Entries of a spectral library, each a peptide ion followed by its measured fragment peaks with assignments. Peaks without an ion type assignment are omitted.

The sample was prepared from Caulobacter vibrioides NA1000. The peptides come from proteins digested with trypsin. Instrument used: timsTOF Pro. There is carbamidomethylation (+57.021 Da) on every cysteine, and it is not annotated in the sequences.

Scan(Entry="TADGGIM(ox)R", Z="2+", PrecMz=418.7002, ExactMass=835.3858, data=[(258.156,11,"y2-64"),(270.106,12,"b3-18"),(305.127,23,"y2-17"),(322.150,22,"y2"),(323.655,18,"y6-18^2"),(371.237,42,"y3-64"),(435.239,29,"y3"),(485.281,484,"y5-64"),(492.263,71,"y4"),(549.280,312,"y5"),(600.309,999,"y6-64"),(646.298,50,"y6-18"),(664.309,380,"y6"),(671.342,233,"y7-64"),(735.338,81,"y7")])
Probability: 0.99

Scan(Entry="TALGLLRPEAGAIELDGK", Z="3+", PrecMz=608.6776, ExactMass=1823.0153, data=[(286.178,93,"b3"),(343.198,41,"b4"),(363.230,43,"b7^2"),(414.240,45,"y4-18"),(456.282,31,"b5"),(550.287,35,"y11^2"),(551.316,83,"y16^3"),(551.653,93,"y16^3 iso1"),(561.284,43,"y5"),(569.367,17,"b6"),(602.680,89,"p-18^3"),(684.880,106,"y13^2"),(725.462,18,"b7"),(741.412,87,"y14^2"),(861.991,109,"y17^2"),(873.475,25,"y9"),(951.572,31,"b9"),(1002.509,36,"y10"),(1538.853,999,"y15"),(1651.935,954,"y16")])
Probability: 0.99

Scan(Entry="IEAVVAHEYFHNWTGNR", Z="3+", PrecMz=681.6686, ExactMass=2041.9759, data=[(215.139,19,"a2"),(243.134,20,"b2"),(399.225,12,"internal-EAVV"),(413.238,77,"b4"),(430.205,18,"y4-17"),(447.226,17,"y4"),(512.304,13,"b5"),(516.243,11,"y8^2"),(597.775,29,"y9^2"),(600.958,19,"y15^3"),(601.298,28,"y15^3 iso1"),(633.314,45,"y5"),(747.357,60,"y6"),(766.341,103,"y12^2"),(815.876,78,"y13^2"),(965.461,91,"y16^2"),(1031.478,13,"y8"),(1460.640,99,"y11"),(1729.790,85,"y14"),(1800.854,287,"y15"),(1929.917,108,"y16"),(2042.982,999,"p")])
Probability: 0.99